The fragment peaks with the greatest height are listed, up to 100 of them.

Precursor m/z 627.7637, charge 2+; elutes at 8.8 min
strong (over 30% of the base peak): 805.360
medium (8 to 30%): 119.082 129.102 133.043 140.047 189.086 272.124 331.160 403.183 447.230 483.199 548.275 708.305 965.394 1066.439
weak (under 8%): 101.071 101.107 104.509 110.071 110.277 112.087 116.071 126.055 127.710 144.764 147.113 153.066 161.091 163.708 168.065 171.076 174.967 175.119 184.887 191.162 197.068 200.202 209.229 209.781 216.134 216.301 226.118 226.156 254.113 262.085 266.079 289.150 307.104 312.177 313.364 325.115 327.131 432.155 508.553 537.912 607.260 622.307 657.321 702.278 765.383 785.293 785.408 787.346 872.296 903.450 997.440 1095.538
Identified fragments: y(1) at 175.119, y(5) at 447.230, y(6) at 607.260, y(7) at 708.305, y(8) at 805.360, y(8)^2 at 403.183, y(9) at 965.394, y(9)^2 at 483.199, y(10) at 1066.439, b(2) at 189.086, y(8)-H2O at 787.346, b(2)-H2O at 171.076, b(3)-H2O at 272.124, b(4)-H2O at 432.155, a(2) at 161.091, int. TC[+57.0215] at 262.085, imm. R-NH3 at 112.087, imm. C(cam) at 133.043
Sequence: STTC[+57.0215]PTC[+57.0215]GGTGR
P(correct): 99%
Error: -0.0 ppm
Share of listed intensity explained: 51%
Residues the ladder does not order: S1-T2, G8-G11

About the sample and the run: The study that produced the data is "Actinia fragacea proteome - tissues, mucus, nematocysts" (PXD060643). Sampled organism(s): Actinia fragacea. Sample conditions: extract: SDT buffer protein extract, trypsin digest. Proteolytic enzyme: trypsin. The instrument used was Q Exactive HF.